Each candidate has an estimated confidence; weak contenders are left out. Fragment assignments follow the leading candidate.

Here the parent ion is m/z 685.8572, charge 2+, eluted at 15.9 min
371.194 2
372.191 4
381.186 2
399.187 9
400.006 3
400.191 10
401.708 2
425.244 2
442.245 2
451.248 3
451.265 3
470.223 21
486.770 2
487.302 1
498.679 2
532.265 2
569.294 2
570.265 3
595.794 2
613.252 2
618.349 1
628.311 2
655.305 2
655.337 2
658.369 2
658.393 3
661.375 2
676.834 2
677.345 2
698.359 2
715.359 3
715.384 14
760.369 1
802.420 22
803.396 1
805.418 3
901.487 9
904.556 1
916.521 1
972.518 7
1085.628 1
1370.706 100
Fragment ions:
371.194	a4
399.187	b4
401.708	y9++
442.245	y10-H2O++
451.248	y10++
470.223	b5
486.770	y11++
487.302	y4
569.294	b6
658.369	y7
677.345	p-NH3++
698.359	y8-NH3
715.384	y8
802.420	y9
901.487	y10
972.518	y11
1085.628	y12
1370.706	p
Putative IDs: {"[Gln->pyro-Glu]-QSSIAVSGGGGPSKR": "confident, 99%"}
Monoisotopic mass: 1369.6950 Da
Cleavages seen: 7 of 14
From protein: Heme transporter BhuA (bhuA, Q576D7)
Taxon: Brucella abortus
Measured neutral mass: 1369.700 Da
Order taken from the database: Q1-S3, P12-R15

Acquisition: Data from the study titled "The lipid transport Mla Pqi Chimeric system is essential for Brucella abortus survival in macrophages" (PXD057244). This one is from Brucella abortus. Enzyme: trypsin. Measurements were performed with timsTOF Pro as the instrument.